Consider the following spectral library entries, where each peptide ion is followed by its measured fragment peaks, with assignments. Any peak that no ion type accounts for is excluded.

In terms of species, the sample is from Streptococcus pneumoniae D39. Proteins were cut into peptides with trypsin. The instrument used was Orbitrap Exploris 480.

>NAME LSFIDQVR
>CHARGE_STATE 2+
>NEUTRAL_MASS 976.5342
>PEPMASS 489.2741
# mass/charge;int [%];Ion
864.460;100;y7
846.454;9;y7-18
777.424;85;y6
630.356;73;y5
517.272;96;y4
402.246;36;y3
330.182;16;b3-18
274.189;5;y2
244.093;7;internal-DQ
235.108;5;internal-SF
207.113;12;internal-SF-28
201.123;21;b2
175.120;16;y1
173.128;31;a2
158.094;4;y1-17
120.081;92;immonium F
Probability: 99%

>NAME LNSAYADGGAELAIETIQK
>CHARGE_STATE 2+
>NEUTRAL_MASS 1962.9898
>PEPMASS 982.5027
# mass/charge;int [%];Ion
1578.793;62;y15
1415.736;95;y14
1344.696;100;y13
1229.685;89;y12
1172.648;26;y11
1044.595;32;y9
973.480;20;precursor-18^2
915.547;33;y8
802.464;48;y7
731.432;42;y6
618.341;76;y5
489.306;38;y4
388.256;18;y3
369.179;19;b4-17
368.193;35;b4-18
322.140;21;internal-SAY
315.166;28;b3
297.156;38;b3-18
275.171;30;y2
273.118;24;internal-NSA
258.145;20;y2-17
228.134;52;b2
202.083;20;internal-NS
Probability: 99%